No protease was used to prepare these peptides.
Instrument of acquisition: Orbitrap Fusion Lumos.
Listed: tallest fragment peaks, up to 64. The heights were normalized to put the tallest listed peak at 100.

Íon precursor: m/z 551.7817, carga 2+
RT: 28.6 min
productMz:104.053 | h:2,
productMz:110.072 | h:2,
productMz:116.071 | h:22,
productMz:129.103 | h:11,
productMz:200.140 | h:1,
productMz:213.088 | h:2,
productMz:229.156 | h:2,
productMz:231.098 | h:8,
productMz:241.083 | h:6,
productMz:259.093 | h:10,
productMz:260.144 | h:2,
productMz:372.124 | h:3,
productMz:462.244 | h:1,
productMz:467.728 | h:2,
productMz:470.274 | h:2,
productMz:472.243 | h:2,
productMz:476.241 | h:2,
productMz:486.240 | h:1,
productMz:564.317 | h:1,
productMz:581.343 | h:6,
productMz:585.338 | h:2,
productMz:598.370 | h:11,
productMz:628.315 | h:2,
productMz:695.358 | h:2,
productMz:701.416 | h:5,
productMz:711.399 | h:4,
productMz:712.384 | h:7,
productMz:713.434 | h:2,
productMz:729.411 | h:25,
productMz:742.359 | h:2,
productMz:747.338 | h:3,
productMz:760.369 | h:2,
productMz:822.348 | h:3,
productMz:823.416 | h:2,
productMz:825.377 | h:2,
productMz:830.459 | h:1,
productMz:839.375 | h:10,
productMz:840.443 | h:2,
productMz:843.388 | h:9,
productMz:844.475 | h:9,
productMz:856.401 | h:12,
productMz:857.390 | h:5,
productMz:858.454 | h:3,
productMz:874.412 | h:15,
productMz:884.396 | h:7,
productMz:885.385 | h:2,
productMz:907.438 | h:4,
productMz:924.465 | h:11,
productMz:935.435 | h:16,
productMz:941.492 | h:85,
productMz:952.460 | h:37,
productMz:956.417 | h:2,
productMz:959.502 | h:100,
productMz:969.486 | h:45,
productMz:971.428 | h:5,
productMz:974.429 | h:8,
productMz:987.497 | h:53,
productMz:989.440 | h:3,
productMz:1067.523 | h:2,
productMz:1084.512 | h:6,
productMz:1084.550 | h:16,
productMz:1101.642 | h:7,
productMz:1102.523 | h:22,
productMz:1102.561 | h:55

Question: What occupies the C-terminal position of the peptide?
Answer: The residue is proline (P).

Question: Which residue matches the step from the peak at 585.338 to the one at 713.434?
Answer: The gap equals 128.096 and corresponds to lysine (K), which has a residue mass of 128.095.

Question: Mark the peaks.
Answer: imm M (104.053); y1 (116.071); y2 (229.156); a2 (231.098); b2-H2O (241.083); b2 (259.093); b3-H2O (372.124); KNNI internal (470.274); y5 (585.338); b5-H2O (628.315); y6 (713.434); b6-H2O (742.359); b6 (760.369); y7 (844.475); b7-H2O (856.401); b7-NH3 (857.390); b7 (874.412); a8 (959.502); b8-H2O (969.486); b8 (987.497); prec (1102.561)

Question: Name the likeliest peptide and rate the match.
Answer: {"EEMKKNNIP": "very strong, 99%"}
Likely also present: KMTEEQHSL (2+), giving b2 (260.144); b6 (747.338); y7 (843.388); b7 (884.396); b8 (971.428); y8 (974.429)